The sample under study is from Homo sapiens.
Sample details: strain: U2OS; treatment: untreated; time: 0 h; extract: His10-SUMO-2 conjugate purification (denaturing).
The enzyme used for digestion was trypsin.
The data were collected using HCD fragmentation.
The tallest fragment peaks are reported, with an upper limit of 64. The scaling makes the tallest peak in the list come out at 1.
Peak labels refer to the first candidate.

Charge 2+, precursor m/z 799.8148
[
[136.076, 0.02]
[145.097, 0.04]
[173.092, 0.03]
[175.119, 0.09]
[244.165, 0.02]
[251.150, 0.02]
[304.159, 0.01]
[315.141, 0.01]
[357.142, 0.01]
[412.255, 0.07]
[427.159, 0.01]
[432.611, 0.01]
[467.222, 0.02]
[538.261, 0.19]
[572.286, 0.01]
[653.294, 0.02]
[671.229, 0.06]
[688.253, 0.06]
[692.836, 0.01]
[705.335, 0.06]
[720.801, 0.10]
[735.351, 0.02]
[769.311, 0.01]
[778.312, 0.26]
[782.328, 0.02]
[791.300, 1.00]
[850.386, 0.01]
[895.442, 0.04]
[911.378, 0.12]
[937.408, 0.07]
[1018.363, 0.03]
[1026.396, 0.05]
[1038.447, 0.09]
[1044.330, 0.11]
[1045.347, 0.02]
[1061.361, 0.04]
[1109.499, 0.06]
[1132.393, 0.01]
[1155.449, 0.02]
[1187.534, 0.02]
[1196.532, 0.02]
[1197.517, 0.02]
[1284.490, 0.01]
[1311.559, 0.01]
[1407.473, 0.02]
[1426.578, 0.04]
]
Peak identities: 136.076 imm. Y, 175.119 y1, 304.159 y2, 315.141 b2, 427.159 b3-NH3, 467.222 y3, 538.261 y4, 653.294 y5, 671.229 b5-NH3, 688.253 b5, 720.801 y11(2+), 782.328 y6, 791.300 precursor-NH3(2+), 911.378 y7, 1026.396 y8, 1044.330 b8-NH3, 1061.361 b8, 1132.393 b9, 1155.449 y9, 1284.490 y10, 1407.473 b11-NH3
Match: [Carbamyl]-DREEDEEDAYER
P(correct): 99%
Alternative assignments: -
Modifications: carbamylation on the N-terminus
Chemical formula: C62H91N19O31
Theoretical neutral mass: 1597.6128 Da
Error: +1.4 ppm
Intensity explained: 66%
Bond coverage: 11 of 11
Source protein: RNA-binding protein 25 (RBM25, P49756)
Order taken from the database: none
Apparently also in the isolation window: TADDSATSDYC[Carbamidomethyl]PAPK [z=2] - 173.092 b2, 244.165 y2, 412.255 y4, 572.286 y5, 735.351 y6, 937.408 y8, 1109.499 y10, 1196.532 y11, 1311.559 y12, 1426.578 y13